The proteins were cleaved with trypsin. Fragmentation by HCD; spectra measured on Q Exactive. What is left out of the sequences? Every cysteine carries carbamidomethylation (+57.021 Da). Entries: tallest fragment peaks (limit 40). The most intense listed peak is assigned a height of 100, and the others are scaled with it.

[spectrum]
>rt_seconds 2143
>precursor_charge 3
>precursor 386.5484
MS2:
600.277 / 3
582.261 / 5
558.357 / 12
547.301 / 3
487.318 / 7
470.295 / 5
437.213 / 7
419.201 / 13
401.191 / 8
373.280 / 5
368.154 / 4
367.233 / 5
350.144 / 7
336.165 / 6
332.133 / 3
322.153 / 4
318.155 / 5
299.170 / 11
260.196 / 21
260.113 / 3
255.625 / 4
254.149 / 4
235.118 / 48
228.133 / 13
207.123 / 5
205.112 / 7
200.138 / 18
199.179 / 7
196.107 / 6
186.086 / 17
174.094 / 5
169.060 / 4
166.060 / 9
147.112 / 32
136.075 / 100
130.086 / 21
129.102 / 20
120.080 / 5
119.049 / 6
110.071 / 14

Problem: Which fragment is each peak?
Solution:
- 147.112: y1
- 260.196: y2
- 373.280: y3
- 487.318: y4
- 558.357: y5
- 235.118: b2
- 336.165: b3
- 437.213: b4
- 600.277: b5
- 129.102: y1-18
- 130.086: y1-17
- 470.295: y4-17
- 318.155: b3-18
- 419.201: b4-18
- 582.261: b5-18
- 207.123: a2
- 186.086: internal AN
- 200.138: internal NI-28
- 228.133: internal NI
- 299.170: internal ANI
- 110.071: Imm-H
- 136.075: Imm-Y

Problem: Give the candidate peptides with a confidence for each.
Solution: PHTTYANIIK
Confidence in the match: 99%